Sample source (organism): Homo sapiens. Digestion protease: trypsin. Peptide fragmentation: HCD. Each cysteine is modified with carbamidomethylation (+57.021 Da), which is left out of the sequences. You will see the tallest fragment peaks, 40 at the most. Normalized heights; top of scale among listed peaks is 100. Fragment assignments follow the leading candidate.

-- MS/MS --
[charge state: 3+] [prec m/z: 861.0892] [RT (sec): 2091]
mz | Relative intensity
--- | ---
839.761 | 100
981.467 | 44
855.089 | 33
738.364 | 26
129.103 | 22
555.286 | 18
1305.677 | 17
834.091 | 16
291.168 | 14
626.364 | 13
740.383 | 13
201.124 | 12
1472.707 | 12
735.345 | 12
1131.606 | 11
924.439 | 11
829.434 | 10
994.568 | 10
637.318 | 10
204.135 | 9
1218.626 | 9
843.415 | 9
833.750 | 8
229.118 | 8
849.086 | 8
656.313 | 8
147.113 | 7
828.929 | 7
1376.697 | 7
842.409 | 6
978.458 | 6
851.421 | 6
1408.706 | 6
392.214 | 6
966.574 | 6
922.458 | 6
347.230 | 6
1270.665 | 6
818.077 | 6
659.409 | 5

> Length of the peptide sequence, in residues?
A total of 24 residues.

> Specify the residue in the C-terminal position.
K = lysine.

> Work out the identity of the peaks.
y1-H2O 129.103 | y1 147.113 | a2 201.124 | y2 204.135 | b2 229.118 | y3 291.168 | y4 392.214 | y11++ 555.286 | b5 626.364 | y7 637.318 | y13++ 656.313 | y8 738.364 | y23+++ 818.077 | precursor-CH4SO+++ 839.761 | precursor-H2O+++ 855.089 | b16++ 922.458 | y9 924.439 | a9 966.574 | y19++ 978.458 | y10 981.467 | b9 994.568 | b11 1270.665 | b13-CH4SO 1408.706 | b13 1472.707

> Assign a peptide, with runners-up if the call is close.
EVLQRPASIM[+15.9949]ESDKGWTSASTSGK
Match confidence: 99%